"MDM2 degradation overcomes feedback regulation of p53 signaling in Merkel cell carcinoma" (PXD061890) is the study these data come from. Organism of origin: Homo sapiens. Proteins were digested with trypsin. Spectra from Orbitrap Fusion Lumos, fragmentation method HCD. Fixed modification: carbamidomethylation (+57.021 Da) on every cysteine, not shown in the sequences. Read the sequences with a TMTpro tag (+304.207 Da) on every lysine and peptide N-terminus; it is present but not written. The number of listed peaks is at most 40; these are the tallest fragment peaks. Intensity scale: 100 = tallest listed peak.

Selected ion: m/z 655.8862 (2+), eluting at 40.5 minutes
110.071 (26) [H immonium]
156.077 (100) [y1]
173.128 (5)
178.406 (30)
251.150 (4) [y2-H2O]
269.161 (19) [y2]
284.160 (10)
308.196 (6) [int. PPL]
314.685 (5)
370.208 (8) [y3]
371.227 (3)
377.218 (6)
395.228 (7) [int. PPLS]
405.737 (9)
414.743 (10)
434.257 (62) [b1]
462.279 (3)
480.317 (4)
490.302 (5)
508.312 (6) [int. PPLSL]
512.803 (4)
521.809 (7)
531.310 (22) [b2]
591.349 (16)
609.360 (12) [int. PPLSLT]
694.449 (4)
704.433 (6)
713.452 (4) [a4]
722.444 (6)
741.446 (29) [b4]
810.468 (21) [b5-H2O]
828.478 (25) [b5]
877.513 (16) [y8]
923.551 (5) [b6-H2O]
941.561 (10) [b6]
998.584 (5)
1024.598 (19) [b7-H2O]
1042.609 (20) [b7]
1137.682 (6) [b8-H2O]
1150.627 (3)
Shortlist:
1. EPPLSLTIH 0.99
Monoisotopic mass: 1309.7566 Da
Precursor error: +0.9 ppm
Explained intensity: 75%
Backbone bonds with an ion: 7 of 8
Observed mass: 1309.758 Da
Stretches of unproven order: P3-L4